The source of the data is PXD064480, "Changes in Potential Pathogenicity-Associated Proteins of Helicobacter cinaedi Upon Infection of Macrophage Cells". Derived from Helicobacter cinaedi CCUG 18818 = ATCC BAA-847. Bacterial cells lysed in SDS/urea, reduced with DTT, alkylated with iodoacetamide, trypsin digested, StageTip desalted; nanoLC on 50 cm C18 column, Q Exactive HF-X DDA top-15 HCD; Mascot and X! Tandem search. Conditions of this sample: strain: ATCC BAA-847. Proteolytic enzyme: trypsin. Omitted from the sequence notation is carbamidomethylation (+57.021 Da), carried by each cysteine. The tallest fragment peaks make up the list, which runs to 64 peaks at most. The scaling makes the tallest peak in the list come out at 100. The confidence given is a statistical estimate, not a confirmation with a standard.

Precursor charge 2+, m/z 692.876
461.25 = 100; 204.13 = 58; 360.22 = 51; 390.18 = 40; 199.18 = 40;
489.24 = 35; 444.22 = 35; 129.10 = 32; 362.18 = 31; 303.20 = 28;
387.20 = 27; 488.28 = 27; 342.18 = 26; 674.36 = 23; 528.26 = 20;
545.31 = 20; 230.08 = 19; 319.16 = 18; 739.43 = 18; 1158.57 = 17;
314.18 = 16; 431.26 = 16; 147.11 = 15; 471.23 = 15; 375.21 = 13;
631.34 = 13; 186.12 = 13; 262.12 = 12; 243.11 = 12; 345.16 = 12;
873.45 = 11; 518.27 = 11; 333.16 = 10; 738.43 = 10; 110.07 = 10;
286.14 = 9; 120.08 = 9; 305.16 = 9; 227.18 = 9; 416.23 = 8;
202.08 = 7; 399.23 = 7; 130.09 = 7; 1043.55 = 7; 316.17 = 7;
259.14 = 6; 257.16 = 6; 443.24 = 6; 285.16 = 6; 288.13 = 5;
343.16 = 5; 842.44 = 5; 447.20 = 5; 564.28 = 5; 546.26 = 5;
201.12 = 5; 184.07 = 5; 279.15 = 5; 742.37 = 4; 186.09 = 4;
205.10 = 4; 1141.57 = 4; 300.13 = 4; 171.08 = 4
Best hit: IIDGLNQGIAAN(+0.98)GK [0.99]
Modified residues: deamidation on N12; Cleavages seen: 7 of 13; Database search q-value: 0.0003; Protein match: Methylenetetrahydrofolate reductase (HCBAA847_1944, A0AAI8QHL8); Location: 133-146; Protein's organism: Helicobacter cinaedi; Measured neutral mass: 1383.737 Da; Residues the ladder does not order: G4-L5, N6-Q7, G8-A11
Peak labels: 129.10 y1-H2O, 130.09 y1-NH3, 147.11 y1, 186.12 y2-H2O, 199.18 a2, 204.13 y2, 227.18 b2, 285.16 GLN internal, 286.14 IDG internal, 300.13 NQG internal, 319.16 y3, 631.34 y7, 742.37 y8-NH3, 873.45 y9, 1043.55 y11, 1158.57 y12